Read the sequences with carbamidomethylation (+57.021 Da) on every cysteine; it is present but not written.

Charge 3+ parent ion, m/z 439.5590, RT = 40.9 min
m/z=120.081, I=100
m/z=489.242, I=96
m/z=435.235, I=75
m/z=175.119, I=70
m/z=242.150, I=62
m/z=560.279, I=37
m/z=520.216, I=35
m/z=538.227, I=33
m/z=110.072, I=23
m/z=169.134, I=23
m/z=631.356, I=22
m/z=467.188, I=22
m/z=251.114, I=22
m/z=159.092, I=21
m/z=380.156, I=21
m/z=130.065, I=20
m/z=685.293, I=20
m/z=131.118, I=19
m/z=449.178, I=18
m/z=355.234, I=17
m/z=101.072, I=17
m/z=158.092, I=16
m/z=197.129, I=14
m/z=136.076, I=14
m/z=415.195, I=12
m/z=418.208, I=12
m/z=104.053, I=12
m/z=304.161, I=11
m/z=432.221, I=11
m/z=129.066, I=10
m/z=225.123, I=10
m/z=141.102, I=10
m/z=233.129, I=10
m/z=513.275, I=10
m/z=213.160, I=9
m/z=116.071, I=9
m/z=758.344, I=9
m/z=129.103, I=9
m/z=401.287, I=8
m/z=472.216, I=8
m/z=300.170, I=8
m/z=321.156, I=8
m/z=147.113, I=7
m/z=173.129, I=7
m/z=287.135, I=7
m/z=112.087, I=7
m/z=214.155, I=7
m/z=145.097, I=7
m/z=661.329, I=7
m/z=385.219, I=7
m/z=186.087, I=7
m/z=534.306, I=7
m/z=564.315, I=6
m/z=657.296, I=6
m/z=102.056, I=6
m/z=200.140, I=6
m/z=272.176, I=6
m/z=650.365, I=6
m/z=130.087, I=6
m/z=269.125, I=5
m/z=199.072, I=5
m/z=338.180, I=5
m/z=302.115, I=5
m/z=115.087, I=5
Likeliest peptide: LQIWDTAGQER
Certainty: 0.60
Also possible: LQLWDTAGQER (0.35)
Assignments under the best match: 175.119 [y1] | 304.161 [y2] | 432.221 [y3] | 489.242 [y4] | 560.279 [y5] | 661.329 [y6] | 242.150 [b2] | 355.234 [b3] | 158.092 [y1-NH3] | 287.135 [y2-NH3] | 415.195 [y3-NH3] | 472.216 [y4-NH3] | 758.344 [y7-H2O] | 225.123 [b2-NH3] | 214.155 [a2] | 101.072 [immonium Q] | 102.056 [immonium E] | 112.087 [immonium R-NH3] | 159.092 [immonium W]

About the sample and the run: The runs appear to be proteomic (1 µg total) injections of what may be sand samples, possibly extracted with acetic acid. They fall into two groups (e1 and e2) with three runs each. The digest was prepared with trypsin. The fragmentation method was HCD.